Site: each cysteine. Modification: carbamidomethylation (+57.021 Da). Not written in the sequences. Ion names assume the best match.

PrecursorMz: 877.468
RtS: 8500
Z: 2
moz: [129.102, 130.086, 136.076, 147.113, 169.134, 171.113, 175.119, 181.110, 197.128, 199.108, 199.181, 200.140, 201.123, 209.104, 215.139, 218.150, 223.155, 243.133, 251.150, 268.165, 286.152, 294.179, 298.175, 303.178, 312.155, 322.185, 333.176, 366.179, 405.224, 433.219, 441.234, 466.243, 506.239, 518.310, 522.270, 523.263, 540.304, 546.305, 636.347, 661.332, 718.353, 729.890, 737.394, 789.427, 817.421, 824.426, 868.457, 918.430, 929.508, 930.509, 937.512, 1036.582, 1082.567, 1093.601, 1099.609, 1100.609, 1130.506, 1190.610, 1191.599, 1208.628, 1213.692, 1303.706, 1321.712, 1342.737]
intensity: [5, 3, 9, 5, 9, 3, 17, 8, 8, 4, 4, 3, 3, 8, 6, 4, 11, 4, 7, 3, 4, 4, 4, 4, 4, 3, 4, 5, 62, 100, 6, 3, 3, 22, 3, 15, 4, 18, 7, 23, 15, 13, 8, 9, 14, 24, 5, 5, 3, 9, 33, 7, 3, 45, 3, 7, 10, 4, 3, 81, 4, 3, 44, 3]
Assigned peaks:
y1 175.119
y2 303.178
y3 466.243
y4 523.263
y5 636.347
y6 737.394
y7 824.426
y8 937.512
y9 1036.582
y10 1093.601
y11 1208.628
y12 1321.712
y13++ 729.890
b4 433.219
b5 546.305
b6 661.332
b7 718.353
b8 817.421
b9 930.509
y2-NH3 286.152
y4-NH3 506.239
y11-H2O 1190.610
y11-NH3 1191.599
y12-H2O 1303.706
a2 197.128
a3 268.165
a4 405.224
a5 518.310
a8 789.427
parent-H2O++ 868.457
internal IG 171.113
internal AH-CO 181.110
internal LS 201.123
internal AH 209.104
internal TI 215.139
internal HI-CO 223.155
internal HI 251.150
internal LAH 322.185
internal HID 366.179
immonium Y 136.076
Rank 1: [Gln->pyro-Glu]-QLAHIDGVLSTIGYQR [0.99]
Formula: C78H124N22O24
Protein match: Charged multivesicular body protein 4b (vps-32.1, Q18886)
Protein positions: 75-90
Protein's organism: Caenorhabditis elegans
Precursor neutral mass: 1752.921 Da
Order taken from the database: Q1-A3
Probable co-eluting peptide: VPTLEIGIGAQNLIDAK [z=2] - y1 147.113, y2 218.150, b3 298.175, y3 333.176, b5 540.304, y9 929.508, y11 1099.609

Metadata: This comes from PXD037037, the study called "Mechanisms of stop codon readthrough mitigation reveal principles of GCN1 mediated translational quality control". The study's record names Caenorhabditis elegans and Homo sapiens. The digesting enzyme was trypsin. Run on Q Exactive HF, fragmented with HCD.